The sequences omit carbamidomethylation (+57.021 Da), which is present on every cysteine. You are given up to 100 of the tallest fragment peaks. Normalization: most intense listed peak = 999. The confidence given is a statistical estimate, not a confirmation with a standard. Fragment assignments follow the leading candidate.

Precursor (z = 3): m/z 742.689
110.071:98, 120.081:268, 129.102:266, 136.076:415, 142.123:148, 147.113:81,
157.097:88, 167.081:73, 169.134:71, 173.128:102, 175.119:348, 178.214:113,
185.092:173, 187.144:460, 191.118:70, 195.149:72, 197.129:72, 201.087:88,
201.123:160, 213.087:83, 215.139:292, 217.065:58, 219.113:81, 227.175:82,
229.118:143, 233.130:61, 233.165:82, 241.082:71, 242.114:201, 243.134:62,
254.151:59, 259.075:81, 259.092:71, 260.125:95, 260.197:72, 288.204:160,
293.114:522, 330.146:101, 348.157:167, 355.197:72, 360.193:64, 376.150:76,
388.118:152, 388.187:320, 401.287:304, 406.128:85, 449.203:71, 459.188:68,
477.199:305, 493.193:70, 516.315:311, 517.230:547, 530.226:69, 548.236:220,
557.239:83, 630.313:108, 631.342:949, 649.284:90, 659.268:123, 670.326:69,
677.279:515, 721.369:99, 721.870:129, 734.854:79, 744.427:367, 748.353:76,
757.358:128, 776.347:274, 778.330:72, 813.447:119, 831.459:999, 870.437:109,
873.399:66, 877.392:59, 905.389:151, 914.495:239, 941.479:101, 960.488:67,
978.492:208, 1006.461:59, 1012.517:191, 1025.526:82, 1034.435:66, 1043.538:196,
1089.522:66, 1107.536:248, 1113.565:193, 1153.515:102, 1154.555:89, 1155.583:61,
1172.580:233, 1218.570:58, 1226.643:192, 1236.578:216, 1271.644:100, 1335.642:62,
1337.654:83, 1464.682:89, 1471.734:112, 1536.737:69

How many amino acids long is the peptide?
19 amino acid residues.

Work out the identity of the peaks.
y1 175.119, y2 288.204, y3 401.287, y4 516.315, y5 631.342, y6 744.427, y7 831.459, y8 978.492, y9 1107.536, y10 1236.578, y11 1335.642, y12 1464.682, y17^2 1006.461, b2 215.139, y7-H2O 813.447, y8-CH4SO 914.495, y8-H2O 960.488, y9-CH4SO 1043.538, y9-H2O 1089.522, y10-CH4SO 1172.580, y10-H2O 1218.570, y11-CH4SO 1271.644, y13-CH4SO 1471.734, b2-H2O 197.129, b8-H2O 873.399, a2 187.144, internal PSY-H2O 330.146, internal PSY 348.157, internal EEM(ox)-H2O 388.118, internal EEM(ox) 406.128, internal TPSY 449.203, internal PSYE 477.199, internal YEAE 493.193, internal PSYEA 548.236, internal PSYEAE 677.279, Y immonium 136.076

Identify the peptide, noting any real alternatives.
1. ITPSYEAEVEEM(ox)SIDDIIR - 0.99

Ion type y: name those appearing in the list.
y1, y2, y3, y4, y5, y6, y7, y8, y9, y10, y11, y12 and y17.

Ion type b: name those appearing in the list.
b2.

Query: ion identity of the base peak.
For m/z 831.459, the assignment is y7: the last 7 residues (SIDDIIR), charge 1+.